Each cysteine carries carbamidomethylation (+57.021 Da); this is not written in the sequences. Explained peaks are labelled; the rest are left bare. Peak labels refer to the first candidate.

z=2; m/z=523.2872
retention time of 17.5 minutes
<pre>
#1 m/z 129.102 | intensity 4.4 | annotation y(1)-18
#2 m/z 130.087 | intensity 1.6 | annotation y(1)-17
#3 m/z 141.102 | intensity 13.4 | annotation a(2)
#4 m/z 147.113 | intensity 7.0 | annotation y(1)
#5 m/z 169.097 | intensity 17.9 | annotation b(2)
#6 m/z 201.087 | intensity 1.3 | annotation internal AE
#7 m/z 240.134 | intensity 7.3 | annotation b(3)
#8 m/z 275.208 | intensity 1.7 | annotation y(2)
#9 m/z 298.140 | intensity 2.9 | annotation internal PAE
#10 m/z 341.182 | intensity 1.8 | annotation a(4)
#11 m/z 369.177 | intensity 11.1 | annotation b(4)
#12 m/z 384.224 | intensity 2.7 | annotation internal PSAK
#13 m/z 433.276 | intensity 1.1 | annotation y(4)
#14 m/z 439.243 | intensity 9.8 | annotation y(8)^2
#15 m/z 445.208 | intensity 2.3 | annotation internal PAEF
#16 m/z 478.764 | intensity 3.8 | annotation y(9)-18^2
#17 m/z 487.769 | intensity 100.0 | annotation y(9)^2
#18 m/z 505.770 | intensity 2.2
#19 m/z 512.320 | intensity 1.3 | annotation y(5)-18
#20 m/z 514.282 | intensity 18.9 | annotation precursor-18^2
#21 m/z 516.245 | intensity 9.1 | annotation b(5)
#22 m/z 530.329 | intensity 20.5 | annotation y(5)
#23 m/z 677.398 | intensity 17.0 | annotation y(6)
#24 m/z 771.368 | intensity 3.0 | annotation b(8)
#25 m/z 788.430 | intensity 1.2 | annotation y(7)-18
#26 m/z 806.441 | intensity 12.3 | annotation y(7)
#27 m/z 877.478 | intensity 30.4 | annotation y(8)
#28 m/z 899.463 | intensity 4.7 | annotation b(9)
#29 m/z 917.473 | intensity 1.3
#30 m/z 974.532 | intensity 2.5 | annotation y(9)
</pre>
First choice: APAEFPSAKK
ID confidence: 99%
Modified residues: none
Calculated monoisotopic mass: 1044.5604 Da
Precursor mass error: -0.5 ppm
Explained intensity: 99%

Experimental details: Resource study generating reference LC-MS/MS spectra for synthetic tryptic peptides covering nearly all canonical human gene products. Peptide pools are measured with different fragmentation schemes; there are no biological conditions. Sample conditions: run type: standard. These are HCD spectra. These are synthetic peptides, not a digest.